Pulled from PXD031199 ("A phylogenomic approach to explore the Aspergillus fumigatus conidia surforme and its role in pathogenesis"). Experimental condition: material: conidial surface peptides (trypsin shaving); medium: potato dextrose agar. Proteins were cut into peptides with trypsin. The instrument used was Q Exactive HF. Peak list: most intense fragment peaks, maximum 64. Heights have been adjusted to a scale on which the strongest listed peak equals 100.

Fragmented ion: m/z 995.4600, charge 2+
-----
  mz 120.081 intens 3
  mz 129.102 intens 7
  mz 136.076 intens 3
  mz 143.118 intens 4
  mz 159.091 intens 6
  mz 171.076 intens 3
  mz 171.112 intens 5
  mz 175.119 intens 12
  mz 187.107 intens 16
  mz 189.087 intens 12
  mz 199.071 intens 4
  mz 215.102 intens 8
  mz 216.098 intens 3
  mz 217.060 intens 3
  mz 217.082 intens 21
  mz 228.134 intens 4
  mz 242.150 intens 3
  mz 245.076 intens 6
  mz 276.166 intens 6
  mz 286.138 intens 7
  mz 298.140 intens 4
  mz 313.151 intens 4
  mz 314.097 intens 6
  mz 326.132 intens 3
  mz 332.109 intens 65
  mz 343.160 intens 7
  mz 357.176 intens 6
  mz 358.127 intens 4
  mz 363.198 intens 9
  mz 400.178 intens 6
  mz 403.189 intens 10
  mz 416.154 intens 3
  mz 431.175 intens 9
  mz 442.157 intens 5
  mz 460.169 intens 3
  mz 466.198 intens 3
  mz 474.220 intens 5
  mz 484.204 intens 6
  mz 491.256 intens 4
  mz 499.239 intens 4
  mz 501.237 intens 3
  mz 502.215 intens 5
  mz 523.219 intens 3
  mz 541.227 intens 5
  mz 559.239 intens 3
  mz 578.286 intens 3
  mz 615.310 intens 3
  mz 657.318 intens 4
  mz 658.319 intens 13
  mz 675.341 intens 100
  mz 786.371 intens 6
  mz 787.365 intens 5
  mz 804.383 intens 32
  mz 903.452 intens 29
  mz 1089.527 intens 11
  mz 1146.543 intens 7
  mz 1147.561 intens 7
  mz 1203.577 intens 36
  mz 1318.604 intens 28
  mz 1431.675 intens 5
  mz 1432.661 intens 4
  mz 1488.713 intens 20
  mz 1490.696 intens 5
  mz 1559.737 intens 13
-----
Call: SEDVAGLDGGWVEPSQSTR (99%)
PTMs: none
Chemical formula: C83H128N24O33
Matched intensity: 86%
Backbone bonds with an ion: 17 of 18
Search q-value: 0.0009
Residues whose order the peaks leave open: S1-E2
Explained peaks: 143.118 = internal-VA-CO; 159.091 = Imm-W; 171.112 = internal-VA; 175.119 = y_1; 187.107 = internal-DV-CO; 189.087 = a_2; 199.071 = b_2-H2O; 215.102 = internal-DV; 216.098 = internal-SQ; 217.082 = b_2; 228.134 = internal-VAG; 242.150 = internal-AGL; 245.076 = internal-ED; 276.166 = y_2; 286.138 = internal-DVA; 313.151 = internal-PSQ; 314.097 = b_3-H2O; 332.109 = b_3; 343.160 = internal-DVAG; 357.176 = internal-AGLD; 363.198 = y_3; 416.154 = internal-DGGW; 431.175 = b_4; 474.220 = a_5; 484.204 = b_5-H2O; 491.256 = y_4; 502.215 = b_5; 541.227 = b_6-H2O; 559.239 = b_6; 578.286 = y_5; 658.319 = y_6-NH3; 675.341 = y_6; 786.371 = y_7-H2O; 787.365 = y_7-NH3; 804.383 = y_7; 903.452 = y_8; 1089.527 = y_9; 1146.543 = y_10; 1203.577 = y_11; 1318.604 = y_12; 1431.675 = y_13; 1488.713 = y_14; 1559.737 = y_15